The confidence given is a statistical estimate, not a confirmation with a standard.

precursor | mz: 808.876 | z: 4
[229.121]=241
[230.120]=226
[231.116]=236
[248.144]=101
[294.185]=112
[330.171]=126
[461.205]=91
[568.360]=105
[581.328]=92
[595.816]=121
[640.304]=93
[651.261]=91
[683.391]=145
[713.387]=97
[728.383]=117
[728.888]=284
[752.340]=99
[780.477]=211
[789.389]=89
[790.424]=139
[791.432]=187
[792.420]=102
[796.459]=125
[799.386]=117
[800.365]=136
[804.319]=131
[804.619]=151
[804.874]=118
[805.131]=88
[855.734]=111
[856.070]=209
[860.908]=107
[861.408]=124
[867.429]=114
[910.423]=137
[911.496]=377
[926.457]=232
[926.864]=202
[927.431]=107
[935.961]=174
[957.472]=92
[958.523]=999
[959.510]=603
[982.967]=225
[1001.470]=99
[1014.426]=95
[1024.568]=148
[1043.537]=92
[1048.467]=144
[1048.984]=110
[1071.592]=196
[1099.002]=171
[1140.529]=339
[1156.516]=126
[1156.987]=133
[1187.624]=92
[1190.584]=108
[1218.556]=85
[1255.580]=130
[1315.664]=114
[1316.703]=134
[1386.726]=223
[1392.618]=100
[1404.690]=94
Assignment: QFDNYGEEFTMHDTIGC(+57.02)YLDIDKGHVK (prob. 90%)
Modified residues: carbamidomethylation on C17; Formula: C142H206N36O47S2; Monoisotopic mass: 3231.4278 Da; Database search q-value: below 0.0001; Protein: ATP-dependent RNA helicase DDX1 (DDX1, Q92499); Location: 178-204; Observed mass: 3231.475 Da
Peak annotations: 568.360 [y5] | 683.391 [y6] | 796.459 [y7] | 911.496 [y8] | 1024.568 [y9] | 1187.624 [y10] | 1404.690 [y12] | 867.429 [y15^2] | 935.961 [y16^2] | 1001.470 [y17^2] | 855.734 [y22^3] | 927.431 [y16-NH3^2] | 248.144 [a2] | 804.619 [prec-NH3^4] | 804.874 [prec-NH3^4 13C] | 805.131 [prec-NH3^4 13C2] | 856.070 [y22^3 13C]

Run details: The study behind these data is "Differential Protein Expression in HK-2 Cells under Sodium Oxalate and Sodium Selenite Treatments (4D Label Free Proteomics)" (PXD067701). The sample material stems from Homo sapiens. Experimental condition: strain: HK-2; material: cells. Digestion enzyme: trypsin. MS/MS on Q Exactive, fragmentation by HCD.